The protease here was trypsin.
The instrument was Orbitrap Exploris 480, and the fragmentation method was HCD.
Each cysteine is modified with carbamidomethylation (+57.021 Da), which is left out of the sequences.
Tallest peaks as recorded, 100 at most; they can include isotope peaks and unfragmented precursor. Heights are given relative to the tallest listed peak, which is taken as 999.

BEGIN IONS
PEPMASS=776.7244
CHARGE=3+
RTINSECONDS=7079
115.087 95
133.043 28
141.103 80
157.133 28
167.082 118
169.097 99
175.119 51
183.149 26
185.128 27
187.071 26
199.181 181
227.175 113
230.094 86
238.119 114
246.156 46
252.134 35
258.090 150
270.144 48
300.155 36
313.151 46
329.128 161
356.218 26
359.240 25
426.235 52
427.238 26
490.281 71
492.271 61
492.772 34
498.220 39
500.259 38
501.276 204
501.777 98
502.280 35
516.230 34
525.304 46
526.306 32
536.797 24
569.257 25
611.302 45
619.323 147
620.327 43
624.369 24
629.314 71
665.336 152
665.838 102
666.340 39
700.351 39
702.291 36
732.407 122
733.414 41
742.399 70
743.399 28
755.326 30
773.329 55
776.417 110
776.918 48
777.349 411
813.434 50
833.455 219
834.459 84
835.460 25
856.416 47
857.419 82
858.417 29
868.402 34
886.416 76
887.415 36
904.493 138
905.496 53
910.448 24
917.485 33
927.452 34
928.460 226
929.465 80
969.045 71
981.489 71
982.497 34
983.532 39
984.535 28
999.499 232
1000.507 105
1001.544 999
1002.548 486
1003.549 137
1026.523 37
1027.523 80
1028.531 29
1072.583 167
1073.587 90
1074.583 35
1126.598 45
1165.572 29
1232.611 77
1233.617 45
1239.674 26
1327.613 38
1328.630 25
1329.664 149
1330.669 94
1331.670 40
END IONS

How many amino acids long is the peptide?
It has 22 residues.

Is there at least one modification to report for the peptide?
Negative.

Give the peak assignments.
y1 175.119
y2 246.156
y3 359.240
y4 490.281
y5 619.323
y6 732.407
y7 833.455
y8 904.493
y9 1001.544
y9^2 501.276
y10 1072.583
y10^2 536.797
y11 1232.611
y12 1329.664
y12^2 665.336
b2 227.175
b3 356.218
b6 629.314
b7 742.399
b8 813.434
b9 928.460
b10 999.499
b13 1327.613
y9-H2O 983.532
y9-H2O^2 492.271
b6-H2O 611.302
b9-H2O 910.448
b10-H2O 981.489
a2 199.181
int AP-CO 141.103
int LA-CO 157.133
int AP 169.097
int LA 185.128
int EG 187.071
int PC-CO 230.094
int PAT-H2O 252.134
int PC 258.090
int PAT 270.144
int IEG 300.155
int APC 329.128
immonium C(cam) 133.043
y9-H2O^2 iso1 492.772
y9^2 iso1 501.777
y9^2 iso2 502.280
y5 iso1 620.327
y12^2 iso1 665.838
y12^2 iso2 666.340
y6 iso1 733.414
b7 iso1 743.399
y7 iso1 834.459
y7 iso2 835.460
y8 iso1 905.496
b9 iso1 929.465
b10-H2O iso1 982.497
y9-H2O iso1 984.535
b10 iso1 1000.507
y9 iso1 1002.548
y9 iso2 1003.549
y10 iso1 1073.587
y10 iso2 1074.583
y11 iso1 1233.617
y12 iso1 1330.669
y12 iso2 1331.670

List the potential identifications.
LIEGSELADAPCAPATLEMLAR
P(correct): 99%